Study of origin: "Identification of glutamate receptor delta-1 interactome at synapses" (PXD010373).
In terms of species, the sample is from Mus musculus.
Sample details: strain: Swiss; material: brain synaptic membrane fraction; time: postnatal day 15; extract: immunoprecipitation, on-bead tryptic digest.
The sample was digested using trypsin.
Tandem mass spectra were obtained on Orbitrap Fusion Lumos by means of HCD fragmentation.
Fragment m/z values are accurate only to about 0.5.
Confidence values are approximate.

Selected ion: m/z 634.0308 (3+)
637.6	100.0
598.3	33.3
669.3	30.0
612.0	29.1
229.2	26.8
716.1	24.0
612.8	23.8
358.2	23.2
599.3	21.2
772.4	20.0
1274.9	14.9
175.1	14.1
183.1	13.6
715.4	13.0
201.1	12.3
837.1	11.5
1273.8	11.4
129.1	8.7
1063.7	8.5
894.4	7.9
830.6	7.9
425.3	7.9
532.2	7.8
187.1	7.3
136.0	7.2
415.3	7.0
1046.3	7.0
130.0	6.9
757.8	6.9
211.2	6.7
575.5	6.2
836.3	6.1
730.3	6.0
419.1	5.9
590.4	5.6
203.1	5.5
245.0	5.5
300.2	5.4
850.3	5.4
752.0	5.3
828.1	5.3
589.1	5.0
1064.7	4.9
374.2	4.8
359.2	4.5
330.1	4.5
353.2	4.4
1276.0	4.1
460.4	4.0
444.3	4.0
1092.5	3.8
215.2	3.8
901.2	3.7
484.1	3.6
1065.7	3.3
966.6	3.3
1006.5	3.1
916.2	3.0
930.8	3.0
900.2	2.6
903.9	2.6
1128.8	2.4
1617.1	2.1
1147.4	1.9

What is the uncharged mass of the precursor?
By the relation M = (m/z − 1.00728) × 3, M is 1899.071 Da.

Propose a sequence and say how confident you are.
1. LDELGVPLYAVVKEQVK	firm

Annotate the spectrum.
y1-H2O at 129.1, imm(Y) at 136.0, a2 at 201.1, b2-H2O at 211.2, b2 at 229.2, b3 at 358.2, b3 M+1 at 359.2, y3 at 374.2, y7++ at 415.3, y10++ at 589.1, y11++ at 637.6, y13++ at 715.4, y14++ at 772.4, y9 at 1063.7, y9 M+1 at 1064.7, y11 at 1273.8

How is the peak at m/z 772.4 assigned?
m/z 772.4 is labelled y14++, which refers to the last 14 residues (LGVPLYAVVKEQVK), charge 2+.

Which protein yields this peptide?
Peroxiredoxin-like 2A (Prxl2a, Q9CYH2), residues 91 to 107.

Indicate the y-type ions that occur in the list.
y3, y7, y9, y10, y11, y13 and y14.